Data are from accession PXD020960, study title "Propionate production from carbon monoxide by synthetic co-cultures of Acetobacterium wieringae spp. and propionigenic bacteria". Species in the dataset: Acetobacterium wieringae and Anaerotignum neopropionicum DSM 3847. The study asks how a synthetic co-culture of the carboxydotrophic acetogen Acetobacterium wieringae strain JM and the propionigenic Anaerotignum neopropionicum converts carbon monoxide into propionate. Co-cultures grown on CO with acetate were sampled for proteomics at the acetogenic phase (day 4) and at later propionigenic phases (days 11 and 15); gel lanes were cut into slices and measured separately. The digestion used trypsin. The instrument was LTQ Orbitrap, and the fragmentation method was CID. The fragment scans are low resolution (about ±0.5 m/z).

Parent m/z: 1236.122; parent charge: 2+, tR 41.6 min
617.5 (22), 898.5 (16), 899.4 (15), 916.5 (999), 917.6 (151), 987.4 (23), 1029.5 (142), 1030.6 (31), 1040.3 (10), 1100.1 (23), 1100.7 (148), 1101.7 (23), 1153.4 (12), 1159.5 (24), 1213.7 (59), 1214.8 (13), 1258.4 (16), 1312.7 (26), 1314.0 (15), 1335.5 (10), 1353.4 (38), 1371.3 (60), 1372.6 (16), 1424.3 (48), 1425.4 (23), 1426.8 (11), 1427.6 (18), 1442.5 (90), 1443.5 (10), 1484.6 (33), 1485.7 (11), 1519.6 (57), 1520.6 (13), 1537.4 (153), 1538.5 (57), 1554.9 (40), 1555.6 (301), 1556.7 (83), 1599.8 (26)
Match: ISSVEDIQDGDVIAIPSDLTNGGR
Confidence: 0.90
Molecular formula: C103H171N29O41
Calculated monoisotopic mass: 2470.2187 Da
Bonds covered: 8 of 23
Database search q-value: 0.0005
Source protein: D-methionine-binding lipoprotein MetQ (metQ, A0A136WEB0)
Species: Anaerotignum neopropionicum
Order not fixed by the main ion series: I1-Q8, G10-D11, P16-D18, L19-R24
Fragment matches:
617.5 22 y6
898.5 16 unknown
899.4 15 unknown
916.5 999 y9
917.6 151 y9 M+1
987.4 23 b9
1029.5 142 y10
1030.6 31 y10 M+1
1040.3 10 unknown
1100.1 23 unknown
1100.7 148 y11
1101.7 23 y11 M+1
1153.4 12 unknown
1159.5 24 b11
1213.7 59 y12
1214.8 13 y12 M+1
1258.4 16 unknown
1312.7 26 y13
1314.0 15 unknown
1335.5 10 unknown
1353.4 38 unknown
1371.3 60 unknown
1372.6 16 unknown
1424.3 48 unknown
1425.4 23 unknown
1426.8 11 unknown
1427.6 18 unknown
1442.5 90 b14
1443.5 10 b14 M+1
1484.6 33 y15
1485.7 11 y15 M+1
1519.6 57 unknown
1520.6 13 unknown
1537.4 153 unknown
1538.5 57 unknown
1554.9 40 unknown
1555.6 301 b15
1556.7 83 b15 M+1
1599.8 26 y16